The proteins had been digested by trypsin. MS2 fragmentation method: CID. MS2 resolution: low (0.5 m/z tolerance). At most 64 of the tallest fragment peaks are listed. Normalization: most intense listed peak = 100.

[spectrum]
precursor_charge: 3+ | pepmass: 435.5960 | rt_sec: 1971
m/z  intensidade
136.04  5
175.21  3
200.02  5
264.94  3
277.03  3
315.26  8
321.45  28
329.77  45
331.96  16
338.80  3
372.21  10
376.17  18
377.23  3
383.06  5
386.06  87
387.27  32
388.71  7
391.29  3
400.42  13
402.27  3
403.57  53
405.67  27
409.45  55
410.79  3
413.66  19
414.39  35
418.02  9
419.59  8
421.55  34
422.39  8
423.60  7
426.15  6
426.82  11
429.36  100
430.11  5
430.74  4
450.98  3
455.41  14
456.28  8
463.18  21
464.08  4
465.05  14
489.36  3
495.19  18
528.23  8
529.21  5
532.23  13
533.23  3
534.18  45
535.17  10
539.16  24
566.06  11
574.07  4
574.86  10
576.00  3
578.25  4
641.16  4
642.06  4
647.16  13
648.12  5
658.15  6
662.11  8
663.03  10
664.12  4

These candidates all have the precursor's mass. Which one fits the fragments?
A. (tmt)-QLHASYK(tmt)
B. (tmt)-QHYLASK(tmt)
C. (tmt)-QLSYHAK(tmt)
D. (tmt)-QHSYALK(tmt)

Candidate B, (tmt)-QHYLASK(tmt).

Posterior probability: 85%
Annotated peaks: imm Y (136.04), b3(2+) (329.77), y1 (376.17), y1 M+1 (377.23), b4(2+) (386.06), y5(2+) (405.67), b5(2+) (421.55), y2 (463.18), y2 M+1 (464.08), b2 (495.19), y3 (534.18), y3 M+1 (535.17), b3 (658.15)